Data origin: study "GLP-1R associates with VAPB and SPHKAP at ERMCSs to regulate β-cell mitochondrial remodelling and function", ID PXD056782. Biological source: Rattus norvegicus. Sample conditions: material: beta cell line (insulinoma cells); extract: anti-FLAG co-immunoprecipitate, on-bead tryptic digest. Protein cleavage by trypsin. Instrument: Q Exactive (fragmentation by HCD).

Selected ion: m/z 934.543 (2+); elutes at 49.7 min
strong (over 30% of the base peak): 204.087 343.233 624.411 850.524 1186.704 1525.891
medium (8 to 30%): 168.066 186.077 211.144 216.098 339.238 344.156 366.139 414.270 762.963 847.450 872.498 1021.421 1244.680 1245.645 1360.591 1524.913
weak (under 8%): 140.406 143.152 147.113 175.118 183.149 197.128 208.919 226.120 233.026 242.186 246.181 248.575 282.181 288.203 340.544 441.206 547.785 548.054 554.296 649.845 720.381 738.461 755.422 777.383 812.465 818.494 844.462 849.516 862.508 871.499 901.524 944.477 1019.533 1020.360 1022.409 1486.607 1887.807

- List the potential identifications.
  SQQPLKPQVHTPIAPVK
Estimated confidence: 0.99

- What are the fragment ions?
  147.113 = y1 +K; 246.181 = y2 +V; 343.233 = y3 +P; 414.270 = y4 +A; 624.411 = y6 +PI; 862.508 = y8 +HT; 1186.704 = y11 +PQV; 1524.913 = y14 +PLK; 762.963 = y14(2+); 216.098 = b2 +SQ; 344.156 = b3 +Q; 441.206 = b4 +P; 554.296 = b5 +L; 1244.680 = b11; 818.494 = y15-NH3(2+); 282.181 = internal-PIA; 339.238 = internal-PLK

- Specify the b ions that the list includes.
  b2, b3, b4, b5 and b11.